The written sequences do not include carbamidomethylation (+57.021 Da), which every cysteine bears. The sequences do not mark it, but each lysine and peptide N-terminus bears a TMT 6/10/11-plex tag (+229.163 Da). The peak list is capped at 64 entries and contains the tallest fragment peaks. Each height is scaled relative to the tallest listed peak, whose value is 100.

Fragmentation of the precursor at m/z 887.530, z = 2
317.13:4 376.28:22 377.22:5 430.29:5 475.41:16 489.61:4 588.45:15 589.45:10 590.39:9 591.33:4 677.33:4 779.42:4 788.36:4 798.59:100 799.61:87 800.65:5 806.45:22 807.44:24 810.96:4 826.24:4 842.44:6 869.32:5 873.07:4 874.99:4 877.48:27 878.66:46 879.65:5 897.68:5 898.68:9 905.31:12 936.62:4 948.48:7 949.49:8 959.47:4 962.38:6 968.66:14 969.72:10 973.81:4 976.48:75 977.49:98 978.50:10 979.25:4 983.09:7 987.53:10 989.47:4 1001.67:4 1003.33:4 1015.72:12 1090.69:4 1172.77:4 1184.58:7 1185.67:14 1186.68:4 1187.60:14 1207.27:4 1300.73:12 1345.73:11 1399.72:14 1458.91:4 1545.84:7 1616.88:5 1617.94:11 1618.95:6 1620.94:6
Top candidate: SLCSEAVPLLVK
Assignment confidence: 0.99
Modified residues: only the fixed ones | Theoretical neutral mass: 1773.0476 Da | Explained intensity: 45% | Bond coverage: 10 of 11 | Organism: Homo sapiens | Measured neutral mass: 1773.045 Da | Residues whose order the peaks leave open: P8-L9
Interpreted peaks: 317.13 b1 | 376.28 y1 | 377.22 y1 13C | 430.29 b2 | 475.41 y2 | 588.45 y3 | 590.39 b3 | 677.33 b4 | 788.36 b5-18 | 798.59 y5 | 806.45 b5 | 877.48 b6 | 878.66 parent-18^2 | 897.68 y6 | 948.48 a7 | 959.47 b7-17 | 968.66 y7 | 969.72 y7 13C | 976.48 b7 | 1186.68 b9

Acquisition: Species sampled: Homo sapiens. Recorded for this sample: fraction: 18. Enzyme: trypsin. The instrument in this experiment was Orbitrap Fusion Lumos; ions were fragmented by CID. Low-resolution MS/MS; allow 0.5 m/z on fragment masses.